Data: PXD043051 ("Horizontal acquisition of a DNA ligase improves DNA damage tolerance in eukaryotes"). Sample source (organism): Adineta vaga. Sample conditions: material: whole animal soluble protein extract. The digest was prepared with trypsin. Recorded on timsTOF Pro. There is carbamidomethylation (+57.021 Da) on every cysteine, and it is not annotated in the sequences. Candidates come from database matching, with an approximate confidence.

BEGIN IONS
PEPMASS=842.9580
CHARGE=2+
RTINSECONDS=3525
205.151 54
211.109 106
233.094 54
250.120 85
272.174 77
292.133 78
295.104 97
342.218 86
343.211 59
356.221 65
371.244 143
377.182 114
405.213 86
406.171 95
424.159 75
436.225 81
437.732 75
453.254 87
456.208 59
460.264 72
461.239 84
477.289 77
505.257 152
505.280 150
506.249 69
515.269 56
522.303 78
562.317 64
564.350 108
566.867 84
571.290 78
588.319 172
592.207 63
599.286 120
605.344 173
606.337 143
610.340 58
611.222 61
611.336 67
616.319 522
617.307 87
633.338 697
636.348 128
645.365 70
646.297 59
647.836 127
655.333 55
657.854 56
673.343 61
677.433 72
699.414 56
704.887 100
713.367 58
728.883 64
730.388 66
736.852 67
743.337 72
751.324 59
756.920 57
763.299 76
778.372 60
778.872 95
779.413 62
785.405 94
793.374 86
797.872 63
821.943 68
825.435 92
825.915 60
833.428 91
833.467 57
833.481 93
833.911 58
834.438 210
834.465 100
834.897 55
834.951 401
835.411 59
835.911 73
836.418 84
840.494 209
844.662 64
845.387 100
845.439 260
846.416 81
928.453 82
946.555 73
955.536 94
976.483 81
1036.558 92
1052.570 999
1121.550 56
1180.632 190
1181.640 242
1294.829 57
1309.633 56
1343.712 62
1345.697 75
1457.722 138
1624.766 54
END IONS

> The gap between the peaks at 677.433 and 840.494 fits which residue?
For a gap of 163.061, the match is tyrosine (Y), with residue mass 163.063.

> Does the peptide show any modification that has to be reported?
The answer is no.

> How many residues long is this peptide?
Residues: 13.

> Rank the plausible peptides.
KVNYQPDYIYLLR
P(correct): 99%
Competing matches: none found

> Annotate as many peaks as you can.
y8 = 1052.570, b5 = 633.338, b5-NH3 = 616.319, y9 iso1 = 1181.640, prec-NH3 2+ = 834.438, y6 = 840.494, y9 = 1180.632, a5 = 605.344, b4 = 505.280, y11 = 1457.722, int VNY = 377.182, y4 = 564.350, int NYQ = 406.171, y7 = 955.536, b3 = 342.218, y5 = 677.433, b6 = 730.388, y10 = 1343.712, b6-NH3 = 713.367, b9 = 1121.550

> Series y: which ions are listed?
y4, y5, y6, y7, y8, y9, y10 and y11.